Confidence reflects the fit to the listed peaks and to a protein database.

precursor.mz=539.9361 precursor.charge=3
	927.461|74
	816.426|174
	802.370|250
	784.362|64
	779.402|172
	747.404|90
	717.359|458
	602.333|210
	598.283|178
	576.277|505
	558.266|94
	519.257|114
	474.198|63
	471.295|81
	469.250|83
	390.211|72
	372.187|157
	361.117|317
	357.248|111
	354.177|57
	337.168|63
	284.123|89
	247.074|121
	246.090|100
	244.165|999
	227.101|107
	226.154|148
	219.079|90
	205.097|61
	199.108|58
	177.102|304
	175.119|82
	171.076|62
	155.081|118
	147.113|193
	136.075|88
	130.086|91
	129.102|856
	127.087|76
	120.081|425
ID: GFKGEGPEVDMNLPK
Match confidence: confident
PTMs: none | Molecular formula: C71H112N18O23S | Calculated mass: 1616.7868 Da | Precursor error: -0.2 ppm | Intensity explained: 89% | Backbone bonds with an ion: 12 of 14 | Taxon: Homo sapiens
Peak assignments:
	927.461|74 [y8-H2O]
	816.426|174 [y7]
	802.370|250 [b8]
	784.362|64 [b8-H2O]
	779.402|172 [?]
	747.404|90 [?]
	717.359|458 [y6]
	602.333|210 [y5]
	598.283|178 [?]
	576.277|505 [b6]
	558.266|94 [b6-H2O]
	519.257|114 [b5]
	474.198|63 [DMNL internal]
	471.295|81 [y4]
	469.250|83 [?]
	390.211|72 [b4]
	372.187|157 [KGEG internal]
	361.117|317 [DMN internal]
	357.248|111 [y3]
	354.177|57 [?]
	337.168|63 [b7++]
	284.123|89 [EGP internal]
	247.074|121 [DM internal]
	246.090|100 [MN internal]
	244.165|999 [y2]
	227.101|107 [PE internal]
	226.154|148 [y2-H2O]
	219.079|90 [DM-CO internal]
	205.097|61 [b2]
	199.108|58 [PE-CO internal]
	177.102|304 [a2]
	175.119|82 [?]
	171.076|62 [?]
	155.081|118 [GP internal]
	147.113|193 [y1]
	136.075|88 [?]
	130.086|91 [y1-NH3]
	129.102|856 [y1-H2O]
	127.087|76 [GP-CO internal]
	120.081|425 [immonium F]

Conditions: Organism of origin: Homo sapiens. Experimental condition: clinical group: rheumatoid arthritis; material: CD4+ T cells; treatment: tocilizumab; time: 4 months; method: LC-MS/MS Q Exactive. Fragmentation method: HCD.